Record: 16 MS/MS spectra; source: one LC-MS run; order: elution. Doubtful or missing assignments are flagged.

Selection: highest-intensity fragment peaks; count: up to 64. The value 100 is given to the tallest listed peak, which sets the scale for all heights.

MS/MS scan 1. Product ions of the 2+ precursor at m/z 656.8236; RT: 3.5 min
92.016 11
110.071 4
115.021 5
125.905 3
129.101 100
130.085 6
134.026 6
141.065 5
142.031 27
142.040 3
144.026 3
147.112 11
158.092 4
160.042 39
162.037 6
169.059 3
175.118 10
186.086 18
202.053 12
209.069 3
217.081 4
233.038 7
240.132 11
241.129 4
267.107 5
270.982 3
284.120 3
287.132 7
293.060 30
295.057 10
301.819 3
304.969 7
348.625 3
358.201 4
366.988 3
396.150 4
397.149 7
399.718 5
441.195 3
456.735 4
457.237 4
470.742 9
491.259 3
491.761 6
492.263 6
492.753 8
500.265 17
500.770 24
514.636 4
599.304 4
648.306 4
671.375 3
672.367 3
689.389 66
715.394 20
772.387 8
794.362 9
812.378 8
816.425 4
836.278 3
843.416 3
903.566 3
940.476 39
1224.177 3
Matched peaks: {"147.112": "y1", "772.387": "y6", "843.416": "y7", "940.476": "y8", "470.742": "y8^2", "599.304": "y10^2", "129.101": "y1-18", "130.085": "y1-17", "217.081": "a2", "648.306": "parent-17^2"}
Possible identities:
- DEKPAPQREDK [80%]

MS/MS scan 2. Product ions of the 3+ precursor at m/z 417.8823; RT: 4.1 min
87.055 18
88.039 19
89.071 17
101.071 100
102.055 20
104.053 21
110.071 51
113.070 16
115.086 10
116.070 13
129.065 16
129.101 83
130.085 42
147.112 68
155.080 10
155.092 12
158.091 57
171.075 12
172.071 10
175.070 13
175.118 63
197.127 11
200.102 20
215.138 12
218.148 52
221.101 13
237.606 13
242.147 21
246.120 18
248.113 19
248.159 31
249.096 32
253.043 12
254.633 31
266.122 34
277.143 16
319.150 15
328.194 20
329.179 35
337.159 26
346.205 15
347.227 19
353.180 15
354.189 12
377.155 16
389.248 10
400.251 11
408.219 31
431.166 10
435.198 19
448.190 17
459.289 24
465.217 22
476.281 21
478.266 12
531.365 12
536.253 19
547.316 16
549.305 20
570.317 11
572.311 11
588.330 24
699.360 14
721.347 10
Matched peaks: {"147.112": "y1", "218.148": "y2", "346.205": "y3", "459.289": "y4", "588.330": "y5", "200.102": "b2", "337.159": "b3", "465.217": "b4", "536.253": "b5", "129.101": "y1-18", "130.085": "y1-17", "328.194": "y3-18", "329.179": "y3-17", "570.317": "y5-18", "699.360": "y6-17", "319.150": "b3-18", "448.190": "b4-17", "101.071": "immonium Q", "102.055": "immonium E", "110.071": "immonium H"}
Possible identities:
- AQHQAQELQAK [99%]
Elemental formula: C52H86N18O18
Cleavages seen: 9 of 10

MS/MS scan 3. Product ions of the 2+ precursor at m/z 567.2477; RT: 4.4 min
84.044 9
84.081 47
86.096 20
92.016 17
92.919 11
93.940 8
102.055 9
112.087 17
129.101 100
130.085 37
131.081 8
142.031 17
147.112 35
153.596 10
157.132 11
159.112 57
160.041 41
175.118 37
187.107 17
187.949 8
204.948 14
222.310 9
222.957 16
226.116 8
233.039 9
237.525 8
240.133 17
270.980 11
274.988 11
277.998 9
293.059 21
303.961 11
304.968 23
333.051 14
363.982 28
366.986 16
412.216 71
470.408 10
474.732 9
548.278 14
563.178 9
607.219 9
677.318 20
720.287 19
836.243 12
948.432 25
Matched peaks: -
Possible identities: no peptide assigned

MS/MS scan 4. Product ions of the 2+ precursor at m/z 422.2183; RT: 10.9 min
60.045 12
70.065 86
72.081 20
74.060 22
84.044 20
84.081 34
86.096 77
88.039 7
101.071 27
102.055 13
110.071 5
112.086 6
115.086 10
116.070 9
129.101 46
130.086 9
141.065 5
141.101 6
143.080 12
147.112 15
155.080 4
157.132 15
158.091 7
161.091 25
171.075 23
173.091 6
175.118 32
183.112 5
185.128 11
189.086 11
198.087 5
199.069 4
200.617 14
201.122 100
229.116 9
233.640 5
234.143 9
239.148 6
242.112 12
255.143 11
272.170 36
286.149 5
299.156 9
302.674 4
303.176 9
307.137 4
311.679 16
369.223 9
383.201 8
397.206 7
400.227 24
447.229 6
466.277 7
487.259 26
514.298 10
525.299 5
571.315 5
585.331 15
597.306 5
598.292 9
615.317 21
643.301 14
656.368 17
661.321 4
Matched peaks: {"175.118": "y1", "303.176": "y3", "400.227": "y4", "200.617": "y4^2", "487.259": "y5", "615.317": "y6", "229.116": "b2", "158.091": "y1-17", "286.149": "y3-17", "383.201": "y4-17", "597.306": "y6-18", "598.292": "y6-17", "299.156": "y6-18^2", "88.039": "a1", "201.122": "a2", "155.080": "internal PG", "242.112": "internal SPG", "60.045": "immonium S", "70.065": "immonium P", "84.044": "immonium Q-17", "86.096": "immonium L/I", "101.071": "immonium Q", "112.086": "immonium R-17"}
Possible identities:
- DIQSPGAR [95%]
Elemental formula: C34H58N12O13
Cleavages seen: 5 of 7

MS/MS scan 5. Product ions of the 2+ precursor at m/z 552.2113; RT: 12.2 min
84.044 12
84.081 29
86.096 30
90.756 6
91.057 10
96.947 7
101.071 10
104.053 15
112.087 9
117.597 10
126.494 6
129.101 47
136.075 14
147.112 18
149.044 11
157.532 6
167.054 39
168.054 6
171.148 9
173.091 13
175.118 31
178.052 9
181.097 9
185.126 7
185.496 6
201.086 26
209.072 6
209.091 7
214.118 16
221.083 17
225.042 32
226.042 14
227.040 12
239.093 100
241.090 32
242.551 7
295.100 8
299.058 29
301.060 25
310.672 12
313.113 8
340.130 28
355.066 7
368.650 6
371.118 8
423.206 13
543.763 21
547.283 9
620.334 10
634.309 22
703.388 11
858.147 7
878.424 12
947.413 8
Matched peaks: -
Possible identities: no confident match

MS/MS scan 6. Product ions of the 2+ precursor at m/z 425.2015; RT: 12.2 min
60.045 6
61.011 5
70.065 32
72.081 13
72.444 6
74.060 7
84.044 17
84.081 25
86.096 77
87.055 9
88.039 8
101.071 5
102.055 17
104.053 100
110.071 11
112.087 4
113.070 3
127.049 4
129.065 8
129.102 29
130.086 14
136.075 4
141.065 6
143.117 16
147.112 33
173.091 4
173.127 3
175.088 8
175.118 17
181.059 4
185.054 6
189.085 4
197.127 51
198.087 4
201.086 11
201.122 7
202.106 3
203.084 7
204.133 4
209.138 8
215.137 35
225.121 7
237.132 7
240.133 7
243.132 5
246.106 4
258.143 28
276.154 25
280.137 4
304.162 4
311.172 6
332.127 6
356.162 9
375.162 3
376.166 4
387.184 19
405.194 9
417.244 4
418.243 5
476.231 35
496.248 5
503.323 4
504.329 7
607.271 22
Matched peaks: {"147.112": "y1", "276.154": "y2", "405.194": "y3", "476.231": "y4", "607.271": "y5", "243.132": "b2", "129.102": "y1-18", "130.086": "y1-17", "258.143": "y2-18", "387.184": "y3-18", "225.121": "b2-18", "356.162": "b3-18", "102.055": "a1", "215.137": "a2", "173.091": "internal AE-28", "175.088": "internal MA-28", "201.086": "internal AE", "203.084": "internal MA", "332.127": "internal MAE", "84.044": "immonium E-18", "84.081": "immonium K-17", "86.096": "immonium L/I", "104.053": "immonium M"}
Possible identities:
- ELMAEEK [90%]
Elemental formula: C35H60N8O14S
Cleavages seen: 5 of 6

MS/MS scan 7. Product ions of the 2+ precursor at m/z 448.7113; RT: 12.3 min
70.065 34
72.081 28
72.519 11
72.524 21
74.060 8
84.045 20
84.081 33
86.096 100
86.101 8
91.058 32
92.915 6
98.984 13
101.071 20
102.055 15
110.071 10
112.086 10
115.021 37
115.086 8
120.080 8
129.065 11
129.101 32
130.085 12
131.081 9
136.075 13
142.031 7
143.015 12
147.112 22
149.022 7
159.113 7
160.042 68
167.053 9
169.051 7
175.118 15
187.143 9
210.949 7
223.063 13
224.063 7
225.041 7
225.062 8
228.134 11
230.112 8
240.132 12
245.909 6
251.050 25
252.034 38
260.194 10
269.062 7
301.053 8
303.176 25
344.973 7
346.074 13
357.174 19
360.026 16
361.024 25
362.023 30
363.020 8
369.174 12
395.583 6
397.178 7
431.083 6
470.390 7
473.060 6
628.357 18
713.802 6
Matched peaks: -
Possible identities: none found

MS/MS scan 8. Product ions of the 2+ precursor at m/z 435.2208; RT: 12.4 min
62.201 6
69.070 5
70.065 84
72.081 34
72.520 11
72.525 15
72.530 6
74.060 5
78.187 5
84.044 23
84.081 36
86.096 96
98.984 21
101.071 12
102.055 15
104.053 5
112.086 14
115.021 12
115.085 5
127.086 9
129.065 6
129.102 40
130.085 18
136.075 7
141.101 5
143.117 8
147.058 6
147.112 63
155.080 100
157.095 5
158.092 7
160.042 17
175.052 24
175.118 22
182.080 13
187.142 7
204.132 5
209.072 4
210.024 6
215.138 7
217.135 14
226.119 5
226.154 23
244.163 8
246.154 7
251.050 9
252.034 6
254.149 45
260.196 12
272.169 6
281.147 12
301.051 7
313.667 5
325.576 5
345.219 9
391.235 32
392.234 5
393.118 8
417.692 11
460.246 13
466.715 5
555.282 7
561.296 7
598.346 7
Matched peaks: -
Possible identities: none found

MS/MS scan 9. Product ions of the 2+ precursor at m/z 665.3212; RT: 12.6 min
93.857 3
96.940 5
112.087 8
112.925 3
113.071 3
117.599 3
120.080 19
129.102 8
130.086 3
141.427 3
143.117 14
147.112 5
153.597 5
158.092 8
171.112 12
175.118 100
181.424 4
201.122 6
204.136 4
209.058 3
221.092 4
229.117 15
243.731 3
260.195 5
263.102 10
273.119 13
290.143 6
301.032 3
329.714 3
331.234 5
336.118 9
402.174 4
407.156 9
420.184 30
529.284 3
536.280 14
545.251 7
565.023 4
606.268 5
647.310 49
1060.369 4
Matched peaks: -
Possible identities: unknown

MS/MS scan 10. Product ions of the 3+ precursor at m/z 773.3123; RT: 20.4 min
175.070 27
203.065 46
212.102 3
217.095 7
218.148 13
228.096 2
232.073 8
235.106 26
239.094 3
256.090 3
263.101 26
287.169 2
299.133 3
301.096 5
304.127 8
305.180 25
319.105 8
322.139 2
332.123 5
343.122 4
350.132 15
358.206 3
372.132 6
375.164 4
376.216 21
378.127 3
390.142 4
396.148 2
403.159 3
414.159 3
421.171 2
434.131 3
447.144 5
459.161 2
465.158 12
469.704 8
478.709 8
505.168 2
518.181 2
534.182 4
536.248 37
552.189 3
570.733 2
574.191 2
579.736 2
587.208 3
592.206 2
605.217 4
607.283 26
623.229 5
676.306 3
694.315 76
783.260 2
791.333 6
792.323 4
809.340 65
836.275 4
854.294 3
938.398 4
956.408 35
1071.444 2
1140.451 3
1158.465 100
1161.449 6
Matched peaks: -
Possible identities: not identified

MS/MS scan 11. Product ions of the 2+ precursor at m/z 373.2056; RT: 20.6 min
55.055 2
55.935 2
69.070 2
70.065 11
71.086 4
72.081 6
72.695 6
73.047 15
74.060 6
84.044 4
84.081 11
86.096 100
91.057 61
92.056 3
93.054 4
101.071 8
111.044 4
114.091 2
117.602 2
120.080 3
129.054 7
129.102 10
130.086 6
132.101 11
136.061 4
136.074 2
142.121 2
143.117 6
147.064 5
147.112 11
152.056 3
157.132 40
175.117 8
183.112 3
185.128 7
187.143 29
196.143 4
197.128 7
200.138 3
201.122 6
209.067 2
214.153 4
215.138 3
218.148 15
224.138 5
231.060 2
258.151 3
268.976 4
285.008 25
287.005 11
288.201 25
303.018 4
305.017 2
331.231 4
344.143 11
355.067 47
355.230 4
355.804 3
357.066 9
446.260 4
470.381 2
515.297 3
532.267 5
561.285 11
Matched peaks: {"147.112": "y1", "218.148": "y2", "331.231": "y3", "446.260": "y4", "561.285": "y5", "185.128": "b2", "129.102": "y1-18", "130.086": "y1-17", "200.138": "y2-18", "201.122": "y2-17", "157.132": "a2", "344.143": "internal LDD", "84.081": "immonium K-17", "86.096": "immonium L/I"}
Possible identities:
- ALDDIAK [85%]
Elemental formula: C32H56N8O12
Cleavages seen: 5 of 6

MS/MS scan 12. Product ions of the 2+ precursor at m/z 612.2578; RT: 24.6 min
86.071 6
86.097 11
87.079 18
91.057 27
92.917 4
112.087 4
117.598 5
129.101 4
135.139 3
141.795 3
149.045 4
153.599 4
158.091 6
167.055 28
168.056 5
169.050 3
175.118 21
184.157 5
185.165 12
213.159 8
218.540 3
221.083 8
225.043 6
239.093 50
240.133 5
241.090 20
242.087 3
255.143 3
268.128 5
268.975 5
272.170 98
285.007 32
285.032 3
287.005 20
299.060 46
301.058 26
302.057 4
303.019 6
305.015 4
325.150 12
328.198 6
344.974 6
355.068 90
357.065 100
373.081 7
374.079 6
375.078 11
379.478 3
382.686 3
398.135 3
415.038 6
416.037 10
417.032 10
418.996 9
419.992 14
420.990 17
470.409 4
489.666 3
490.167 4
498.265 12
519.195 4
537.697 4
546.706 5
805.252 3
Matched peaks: -
Possible identities: unidentified

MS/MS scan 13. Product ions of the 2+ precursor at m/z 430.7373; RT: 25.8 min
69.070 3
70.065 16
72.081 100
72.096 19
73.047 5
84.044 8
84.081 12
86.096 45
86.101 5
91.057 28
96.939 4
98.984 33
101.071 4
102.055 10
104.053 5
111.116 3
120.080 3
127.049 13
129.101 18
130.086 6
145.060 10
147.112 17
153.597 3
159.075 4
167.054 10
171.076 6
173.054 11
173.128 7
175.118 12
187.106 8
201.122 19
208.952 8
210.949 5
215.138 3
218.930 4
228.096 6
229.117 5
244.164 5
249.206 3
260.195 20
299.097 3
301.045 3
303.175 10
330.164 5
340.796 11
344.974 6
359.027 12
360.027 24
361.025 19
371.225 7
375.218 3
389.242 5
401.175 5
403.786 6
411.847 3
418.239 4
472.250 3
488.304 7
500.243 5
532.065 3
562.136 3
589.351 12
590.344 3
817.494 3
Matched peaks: {"147.112": "y1", "260.195": "y2", "488.304": "y4", "589.351": "y5", "173.054": "b2", "129.101": "y1-18", "130.086": "y1-17", "371.225": "y3-18", "145.060": "a2", "330.164": "internal TVE", "72.081": "immonium V", "84.044": "immonium E-18", "84.081": "immonium K-17", "86.096": "immonium L/I", "102.055": "immonium E"}
Possible identities:
- GDVTVELK [95%]
Elemental formula: C37H65N9O14
Cleavages seen: 5 of 7

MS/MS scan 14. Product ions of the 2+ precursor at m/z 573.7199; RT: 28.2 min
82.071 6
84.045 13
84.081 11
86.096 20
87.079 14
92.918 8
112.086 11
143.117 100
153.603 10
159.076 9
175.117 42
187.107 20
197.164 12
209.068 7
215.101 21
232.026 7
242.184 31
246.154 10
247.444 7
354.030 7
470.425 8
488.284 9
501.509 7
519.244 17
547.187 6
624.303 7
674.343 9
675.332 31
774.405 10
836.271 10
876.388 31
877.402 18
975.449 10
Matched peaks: -
Possible identities: unidentified

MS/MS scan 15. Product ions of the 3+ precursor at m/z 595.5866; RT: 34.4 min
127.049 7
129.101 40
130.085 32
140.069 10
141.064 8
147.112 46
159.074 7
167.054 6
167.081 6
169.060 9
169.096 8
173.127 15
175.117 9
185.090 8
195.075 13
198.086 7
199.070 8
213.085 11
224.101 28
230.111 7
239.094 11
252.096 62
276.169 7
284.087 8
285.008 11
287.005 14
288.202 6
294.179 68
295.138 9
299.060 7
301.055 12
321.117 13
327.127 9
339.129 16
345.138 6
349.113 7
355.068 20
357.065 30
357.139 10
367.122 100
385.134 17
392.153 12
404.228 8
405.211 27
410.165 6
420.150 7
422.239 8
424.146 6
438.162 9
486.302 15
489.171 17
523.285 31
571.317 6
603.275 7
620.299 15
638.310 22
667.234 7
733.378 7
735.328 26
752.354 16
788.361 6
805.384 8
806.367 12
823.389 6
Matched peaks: -
Possible identities: none found

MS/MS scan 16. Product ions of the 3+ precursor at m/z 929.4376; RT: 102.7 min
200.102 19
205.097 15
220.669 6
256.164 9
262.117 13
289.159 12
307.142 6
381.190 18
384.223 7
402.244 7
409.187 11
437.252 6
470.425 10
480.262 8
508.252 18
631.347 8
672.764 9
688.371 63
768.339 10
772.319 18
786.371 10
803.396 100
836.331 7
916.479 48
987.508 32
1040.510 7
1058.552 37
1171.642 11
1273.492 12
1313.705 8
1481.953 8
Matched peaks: -
Possible identities: unidentified
Seems to contain ions of: GFGFVEMSSDSEAQAAIAALNGTQLGGR (3+, m/z 928.77): b2 205.097, b3 262.117, y3 289.159, y4 402.244, b4 409.187, b5 508.252, y7 688.371, b7 768.339

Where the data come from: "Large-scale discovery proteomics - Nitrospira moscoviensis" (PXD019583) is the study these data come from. The specimen is from Nitrospira moscoviensis. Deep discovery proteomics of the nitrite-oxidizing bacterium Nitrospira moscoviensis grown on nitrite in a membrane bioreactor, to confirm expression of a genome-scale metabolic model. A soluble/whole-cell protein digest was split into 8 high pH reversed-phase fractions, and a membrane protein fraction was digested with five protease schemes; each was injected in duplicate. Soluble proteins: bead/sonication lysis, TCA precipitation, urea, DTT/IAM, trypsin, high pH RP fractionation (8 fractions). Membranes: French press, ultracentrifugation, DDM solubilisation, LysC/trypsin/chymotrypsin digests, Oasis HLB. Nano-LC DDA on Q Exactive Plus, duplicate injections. Sample conditions: run type: fraction series; strain: M-1; genome: NZ_CP011801.1; material: cells; medium: NOB mineral salts medium with nitrite; setting: membrane bioreactor, steady state; extract: soluble protein fraction, high pH reversed-phase fractionated; fraction: high pH fraction 1. The proteins were cleaved with trypsin.